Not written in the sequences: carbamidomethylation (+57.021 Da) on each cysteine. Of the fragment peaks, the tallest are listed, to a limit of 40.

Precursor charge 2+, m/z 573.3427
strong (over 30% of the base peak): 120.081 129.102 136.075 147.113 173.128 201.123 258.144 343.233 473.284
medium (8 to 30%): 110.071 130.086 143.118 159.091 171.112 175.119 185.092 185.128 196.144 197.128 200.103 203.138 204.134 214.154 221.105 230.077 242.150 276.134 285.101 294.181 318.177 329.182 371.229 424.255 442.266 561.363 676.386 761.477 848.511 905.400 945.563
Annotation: y1 +K at 147.113; y5 at 561.363; y7 +TV at 761.477; y8 +S at 848.511; y9 +P at 945.563; y9^2 at 473.284; b2 +SL at 201.123; y1-H2O at 129.102; y1-NH3 at 130.086; y3-H2O at 343.233; a2 at 173.128
Match: SLPSTVISLTK
Certainty: 99%
Could also be: nothing close
Precursor error: +0.4 ppm
Cleavages seen: 5 of 10
Neutral mass: 1144.671 Da
Specificity: one end was not made by the enzyme
Order not fixed by the main ion series: S1-L2, T5-V6, I7-T10

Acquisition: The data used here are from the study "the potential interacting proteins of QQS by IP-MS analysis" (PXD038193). In terms of species, the sample is from Arabidopsis thaliana. Sample details: material: anthers; time: flower stage 12-15; genotype: wild type; extract: anti-FLAG immunoprecipitation. Peptides were generated by digestion with trypsin. Instrument used: LTQ. Fragmentation used: HCD.